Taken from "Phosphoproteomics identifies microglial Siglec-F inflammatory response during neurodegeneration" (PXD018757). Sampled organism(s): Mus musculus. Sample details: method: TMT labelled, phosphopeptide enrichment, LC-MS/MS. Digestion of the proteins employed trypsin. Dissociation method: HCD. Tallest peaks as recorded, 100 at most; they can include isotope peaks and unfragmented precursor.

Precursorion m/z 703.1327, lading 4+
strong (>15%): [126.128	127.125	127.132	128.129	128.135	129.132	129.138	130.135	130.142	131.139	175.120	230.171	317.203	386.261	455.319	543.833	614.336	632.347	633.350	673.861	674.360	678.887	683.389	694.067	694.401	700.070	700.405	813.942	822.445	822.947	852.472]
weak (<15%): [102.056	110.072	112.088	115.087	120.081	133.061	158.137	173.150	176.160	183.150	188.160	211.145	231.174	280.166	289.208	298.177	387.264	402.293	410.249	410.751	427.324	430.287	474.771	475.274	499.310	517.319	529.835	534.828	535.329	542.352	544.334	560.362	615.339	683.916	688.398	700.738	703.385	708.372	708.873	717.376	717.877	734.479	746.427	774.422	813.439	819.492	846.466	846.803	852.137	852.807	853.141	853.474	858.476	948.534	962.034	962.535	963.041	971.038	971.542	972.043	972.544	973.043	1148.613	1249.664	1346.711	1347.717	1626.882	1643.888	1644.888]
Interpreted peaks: y1 at 175.120; y5 at 819.492; y5(2+) at 410.249; y6 at 948.534; y6(2+) at 474.771; y8 at 1148.613; y9 at 1249.664; y10 at 1346.711; y10(2+) at 673.861; b1 at 317.203; b2 at 430.287; b3 at 517.319; b4 at 632.347; b6(2+) at 543.833; y11-H3PO4(2+) at 708.372; y13-H3PO4(2+) at 813.439; b3-H2O at 499.310; b4-H2O at 614.336; b6-H2O(2+) at 534.828; b11-H2O at 1643.888; b11-H2O(2+) at 822.445; a1 at 289.208; a2 at 402.293; imm. E at 102.056; imm. R-NH3 at 112.088; cleaved tag at 230.171; reporter at 126.128; reporter at 127.125; reporter at 127.132; reporter at 128.129; reporter at 128.135; reporter at 129.132; reporter at 129.138; reporter at 130.135; reporter at 130.142; reporter at 131.139; cleaved tag 13C at 231.174; y5(2+) 13C at 410.751; y6(2+) 13C at 475.274; b6-H2O(2+) 13C at 535.329; b6(2+) 13C at 544.334; b4-H2O 13C at 615.339; b4 13C at 633.350; y10(2+) 13C at 674.360; y11-H3PO4(2+) 13C at 708.873; y13-H3PO4(2+) 13C at 813.942; b11-H2O(2+) 13C at 822.947; y10 13C at 1347.717; b11-H2O 13C at 1644.888
Interpretation: [TMT6plex]-SLSDPK[TMT6plex]PLS[Phospho]PTAEESAK[TMT6plex]ER
Probability: 80%
Other contenders: [TMT6plex]-SLS[Phospho]DPK[TMT6plex]PLSPTAEESAK[TMT6plex]ER 20%
Positional isomers that this scan does not fully resolve.
Protein's organism: Mus musculus